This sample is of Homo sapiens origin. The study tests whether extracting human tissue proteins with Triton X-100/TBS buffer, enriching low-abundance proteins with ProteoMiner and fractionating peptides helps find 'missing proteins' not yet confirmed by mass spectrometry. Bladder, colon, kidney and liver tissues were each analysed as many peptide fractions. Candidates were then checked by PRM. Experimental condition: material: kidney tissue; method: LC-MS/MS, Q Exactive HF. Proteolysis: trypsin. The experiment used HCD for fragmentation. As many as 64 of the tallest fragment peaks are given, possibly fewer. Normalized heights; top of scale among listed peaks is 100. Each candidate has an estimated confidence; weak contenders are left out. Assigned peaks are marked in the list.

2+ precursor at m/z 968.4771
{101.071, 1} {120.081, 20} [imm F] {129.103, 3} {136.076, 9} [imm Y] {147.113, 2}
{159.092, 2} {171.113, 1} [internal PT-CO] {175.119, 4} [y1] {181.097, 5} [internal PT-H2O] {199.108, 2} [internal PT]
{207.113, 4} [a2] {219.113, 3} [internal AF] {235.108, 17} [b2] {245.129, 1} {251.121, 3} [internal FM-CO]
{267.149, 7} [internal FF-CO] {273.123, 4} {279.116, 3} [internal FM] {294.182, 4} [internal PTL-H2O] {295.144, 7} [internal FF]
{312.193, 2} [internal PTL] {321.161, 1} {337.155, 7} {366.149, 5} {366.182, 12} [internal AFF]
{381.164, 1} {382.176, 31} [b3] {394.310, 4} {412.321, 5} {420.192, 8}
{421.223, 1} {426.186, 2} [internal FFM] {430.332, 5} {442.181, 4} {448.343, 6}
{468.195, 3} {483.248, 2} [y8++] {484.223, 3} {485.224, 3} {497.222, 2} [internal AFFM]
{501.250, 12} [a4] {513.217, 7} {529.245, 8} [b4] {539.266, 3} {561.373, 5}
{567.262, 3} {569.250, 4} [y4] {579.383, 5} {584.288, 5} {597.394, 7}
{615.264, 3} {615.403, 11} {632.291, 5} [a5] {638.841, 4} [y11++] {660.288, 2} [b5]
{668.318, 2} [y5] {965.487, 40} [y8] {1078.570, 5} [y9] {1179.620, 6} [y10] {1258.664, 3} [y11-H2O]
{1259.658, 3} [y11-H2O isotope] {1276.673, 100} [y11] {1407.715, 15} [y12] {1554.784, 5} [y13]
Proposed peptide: YAFFMPTLPSLVSFC(+57.02)R, probability 0.99
Calculated monoisotopic mass: 1934.9423 Da
Precursor error: -1.4 ppm
Share of listed intensity explained: 75%
Organism: Homo sapiens
Neutral mass: 1934.940 Da
Order not fixed by the main ion series: Y1-A2, P9-L11, S13-C15